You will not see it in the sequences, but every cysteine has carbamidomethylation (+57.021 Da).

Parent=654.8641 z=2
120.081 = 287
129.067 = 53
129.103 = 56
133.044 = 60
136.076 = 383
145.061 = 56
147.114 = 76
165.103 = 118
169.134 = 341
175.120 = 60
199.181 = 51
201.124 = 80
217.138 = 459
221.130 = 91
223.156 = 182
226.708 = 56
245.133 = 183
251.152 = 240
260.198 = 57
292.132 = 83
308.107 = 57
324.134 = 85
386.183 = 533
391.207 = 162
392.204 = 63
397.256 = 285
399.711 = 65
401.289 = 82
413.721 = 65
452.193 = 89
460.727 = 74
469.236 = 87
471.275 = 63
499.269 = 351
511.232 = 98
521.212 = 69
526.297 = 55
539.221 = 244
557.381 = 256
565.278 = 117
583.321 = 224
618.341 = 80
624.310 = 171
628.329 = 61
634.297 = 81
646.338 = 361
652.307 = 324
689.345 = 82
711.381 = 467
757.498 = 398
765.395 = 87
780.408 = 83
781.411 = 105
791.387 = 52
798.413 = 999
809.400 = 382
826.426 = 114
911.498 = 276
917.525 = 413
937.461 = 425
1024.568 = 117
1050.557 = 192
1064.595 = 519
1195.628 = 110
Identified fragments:
imm(F) 120.081
imm(C(cam)) 133.044
y1 175.120
a2 217.138
b2 245.133
b3 392.204
y3 401.289
y5 557.381
y7 757.498
y8 917.525
y9 1064.595
y10 1195.628
Hits:
#1 IMFCTVGVLLR	almost certain
Chemical formula: C59H101N15O14S2 | Error: +3.3 ppm | Share of listed intensity explained: 24% | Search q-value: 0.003 | Protein match: ATP-dependent RNA helicase A (DHX9, Q08211) | Neutral mass: 1307.714 Da | Termini: one end was not made by the enzyme

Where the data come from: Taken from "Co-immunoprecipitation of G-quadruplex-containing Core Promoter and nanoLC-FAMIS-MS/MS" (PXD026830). The sample is from Homo sapiens. Conditions of this sample: strain: HEK293T; material: nuclear extract; extract: pull-down with biotinylated G4-containing core promoter DNA; treatment: vehicle (DMSO). Enzyme used for proteolysis: trypsin. Peptides were fragmented with HCD and the spectra were recorded on Orbitrap Exploris 480.